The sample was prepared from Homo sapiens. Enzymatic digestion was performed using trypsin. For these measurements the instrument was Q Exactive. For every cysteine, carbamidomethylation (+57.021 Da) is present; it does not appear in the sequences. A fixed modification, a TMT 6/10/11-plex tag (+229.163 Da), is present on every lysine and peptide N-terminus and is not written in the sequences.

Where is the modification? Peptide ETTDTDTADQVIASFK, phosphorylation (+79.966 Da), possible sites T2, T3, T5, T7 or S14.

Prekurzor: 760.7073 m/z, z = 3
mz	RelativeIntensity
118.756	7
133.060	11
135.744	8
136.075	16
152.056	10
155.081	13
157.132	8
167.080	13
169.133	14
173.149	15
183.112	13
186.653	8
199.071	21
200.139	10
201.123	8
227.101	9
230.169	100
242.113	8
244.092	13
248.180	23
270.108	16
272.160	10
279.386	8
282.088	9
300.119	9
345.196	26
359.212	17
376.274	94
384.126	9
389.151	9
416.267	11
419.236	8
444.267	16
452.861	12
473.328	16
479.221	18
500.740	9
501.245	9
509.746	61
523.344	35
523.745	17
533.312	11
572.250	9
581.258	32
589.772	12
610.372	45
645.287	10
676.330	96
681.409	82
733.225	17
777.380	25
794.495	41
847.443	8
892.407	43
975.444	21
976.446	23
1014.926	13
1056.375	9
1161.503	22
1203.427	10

What is seen for b5 at 777.380 and b6 at 892.407 fits T7 and does not fit T5. b4 at 676.330, b5 at 777.380 and b6 at 892.407 can be explained by T7 but not by T3. Localization to T7 is in line with b4 at 676.330, b5 at 777.380 and b6 at 892.407; localization to T2 is not. The modification is placed on T7, which gives ETTDTDT[Phospho]ADQVIASFK.

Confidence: 99%
Peak assignments:
y1: 376.274
y2: 523.344
y3: 610.372
y4: 681.409
y5: 794.495
b1: 359.212
b4: 676.330
b5: 777.380
b6: 892.407
b7-H3PO4: 975.444
b9-H3PO4: 1161.503
a3: 533.312
internal DQ: 244.092
internal IAS: 272.160
whole tag: 230.169
b7-H3PO4+i: 976.446